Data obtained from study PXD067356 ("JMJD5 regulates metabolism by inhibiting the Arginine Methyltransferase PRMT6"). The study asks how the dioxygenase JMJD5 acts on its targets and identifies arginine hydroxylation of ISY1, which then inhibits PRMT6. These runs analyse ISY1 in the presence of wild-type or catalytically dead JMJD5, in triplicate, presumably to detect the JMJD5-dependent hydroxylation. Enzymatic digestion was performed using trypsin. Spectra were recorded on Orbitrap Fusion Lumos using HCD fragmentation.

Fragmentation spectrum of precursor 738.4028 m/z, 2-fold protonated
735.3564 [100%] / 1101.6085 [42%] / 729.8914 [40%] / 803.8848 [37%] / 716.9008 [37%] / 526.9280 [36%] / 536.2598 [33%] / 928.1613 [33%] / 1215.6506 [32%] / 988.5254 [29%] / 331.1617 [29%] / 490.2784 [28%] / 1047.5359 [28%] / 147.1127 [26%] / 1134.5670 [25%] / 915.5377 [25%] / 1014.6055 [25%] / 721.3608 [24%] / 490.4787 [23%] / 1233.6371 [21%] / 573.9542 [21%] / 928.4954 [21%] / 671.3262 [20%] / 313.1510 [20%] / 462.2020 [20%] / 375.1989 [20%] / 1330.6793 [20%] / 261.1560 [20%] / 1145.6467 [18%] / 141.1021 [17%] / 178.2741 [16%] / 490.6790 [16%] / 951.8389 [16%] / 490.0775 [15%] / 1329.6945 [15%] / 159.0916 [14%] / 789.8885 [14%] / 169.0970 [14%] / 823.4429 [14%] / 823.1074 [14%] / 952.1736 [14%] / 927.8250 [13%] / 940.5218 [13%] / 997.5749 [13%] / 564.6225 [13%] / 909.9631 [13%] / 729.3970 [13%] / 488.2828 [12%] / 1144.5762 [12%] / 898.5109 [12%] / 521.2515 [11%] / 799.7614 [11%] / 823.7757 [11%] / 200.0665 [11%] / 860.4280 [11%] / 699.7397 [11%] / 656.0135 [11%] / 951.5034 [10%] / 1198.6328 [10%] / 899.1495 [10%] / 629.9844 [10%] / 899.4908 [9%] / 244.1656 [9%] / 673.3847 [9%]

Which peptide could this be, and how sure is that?
(+43.01)-SSLMVARSILNNK (prob. 0.85)

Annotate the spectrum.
{"147.11": "y(1)", "200.07": "b(2)-H2O", "261.16": "y(2)", "313.15": "b(3)-H2O", "331.16": "b(3)", "375.20": "y(3)", "462.20": "b(4)", "488.28": "y(4)", "673.38": "y(12)^2", "729.40": "prec-H2O^2", "729.89": "prec-NH3^2", "898.51": "y(8)-NH3", "915.54": "y(8)", "988.53": "b(9)", "997.57": "y(9)-NH3", "1014.61": "y(9)", "1101.61": "b(10)", "1145.65": "y(10)", "1198.63": "b(11)-NH3", "1215.65": "b(11)", "1329.69": "b(12)"}